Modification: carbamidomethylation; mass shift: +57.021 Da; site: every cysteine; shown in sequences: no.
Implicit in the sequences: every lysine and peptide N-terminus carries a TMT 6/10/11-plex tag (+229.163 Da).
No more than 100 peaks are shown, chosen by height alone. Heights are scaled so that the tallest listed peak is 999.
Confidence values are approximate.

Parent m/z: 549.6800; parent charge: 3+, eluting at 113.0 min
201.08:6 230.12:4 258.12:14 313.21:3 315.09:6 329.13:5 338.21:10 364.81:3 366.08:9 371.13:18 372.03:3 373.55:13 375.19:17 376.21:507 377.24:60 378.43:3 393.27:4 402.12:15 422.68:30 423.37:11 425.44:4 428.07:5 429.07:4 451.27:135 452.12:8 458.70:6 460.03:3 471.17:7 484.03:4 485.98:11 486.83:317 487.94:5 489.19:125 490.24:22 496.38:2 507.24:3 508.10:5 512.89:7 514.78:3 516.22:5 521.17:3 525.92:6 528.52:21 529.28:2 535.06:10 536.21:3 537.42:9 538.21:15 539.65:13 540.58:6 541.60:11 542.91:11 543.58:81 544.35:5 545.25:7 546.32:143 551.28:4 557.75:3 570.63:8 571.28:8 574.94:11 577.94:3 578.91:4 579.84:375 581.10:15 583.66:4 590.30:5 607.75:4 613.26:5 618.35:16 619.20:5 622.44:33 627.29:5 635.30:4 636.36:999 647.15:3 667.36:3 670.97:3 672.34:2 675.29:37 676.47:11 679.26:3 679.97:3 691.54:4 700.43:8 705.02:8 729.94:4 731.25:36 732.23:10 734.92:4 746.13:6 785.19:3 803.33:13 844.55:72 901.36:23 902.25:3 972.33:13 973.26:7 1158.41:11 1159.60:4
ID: GLAFILGAEGIK
Assignment confidence: 99%
Other candidates: -
Modified residues: only the fixed ones
Calculated monoisotopic mass: 1646.0173 Da
Error: +0.5 ppm
Intensity explained: 84%
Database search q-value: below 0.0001
Protein: Brefeldin A-inhibited guanine nucleotide-exchange protein 3 (Arfgef3, Q3UGY8)
Residues: 886-897
Protein's organism: Mus musculus
Order not fixed by the main ion series: G1-I5
Peak annotations: 376.21 y1, 377.24 y1 13C, 422.68 b6^2, 451.27 b7^2, 486.83 b8^2, 489.19 y2, 490.24 y2 13C, 543.58 precursor-H2O^3, 546.32 y3, 579.84 b10^2, 636.36 b11^2, 675.29 y4, 676.47 y4 13C, 731.25 b5, 732.23 b5 13C, 844.55 b6, 901.36 b7, 902.25 b7 13C

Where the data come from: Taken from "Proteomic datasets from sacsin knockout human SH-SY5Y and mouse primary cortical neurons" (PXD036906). The sample comes from Mus musculus. Peptides were produced with trypsin as the protease. Ions fragmented via CID. MS2 resolution: low (0.5 m/z tolerance).